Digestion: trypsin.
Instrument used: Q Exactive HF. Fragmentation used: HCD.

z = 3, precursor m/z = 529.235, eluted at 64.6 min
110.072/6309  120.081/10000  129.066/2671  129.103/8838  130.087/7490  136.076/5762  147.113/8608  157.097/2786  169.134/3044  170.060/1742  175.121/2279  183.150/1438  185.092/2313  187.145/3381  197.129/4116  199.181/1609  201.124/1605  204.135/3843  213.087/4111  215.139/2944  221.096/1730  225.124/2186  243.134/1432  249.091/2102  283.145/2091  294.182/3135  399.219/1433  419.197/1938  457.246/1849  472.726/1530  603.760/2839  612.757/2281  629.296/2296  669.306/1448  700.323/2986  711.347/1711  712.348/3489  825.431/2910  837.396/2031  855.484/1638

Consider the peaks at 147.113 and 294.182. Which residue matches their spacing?
The residue matching the gap of 147.069 is phenylalanine (F), residue mass 147.068.

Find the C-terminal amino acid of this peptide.
K, that is, lysine.

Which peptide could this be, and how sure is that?
M(ox)TIEEEHAGDYFK
Confidence: firm

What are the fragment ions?
H immonium = 110.072, F immonium = 120.081, internal-AG = 129.066, y1-H2O = 129.103, y1-NH3 = 130.087, Y immonium = 136.076, y1 = 147.113, b2-CH4SO = 185.092, internal-TI-CO = 187.145, internal-TI-H2O = 197.129, internal-TI = 215.139, a2 = 221.096, internal-IE-H2O = 225.124, internal-IE = 243.134, b2 = 249.091, y2 = 294.182, y7^2+ = 419.197, y3 = 457.246, y10-H2O^2+ = 603.760, y10^2+ = 612.757, y5 = 629.296, y11^2+ = 669.306, y6 = 700.323, y7 = 837.396

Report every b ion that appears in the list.
b2.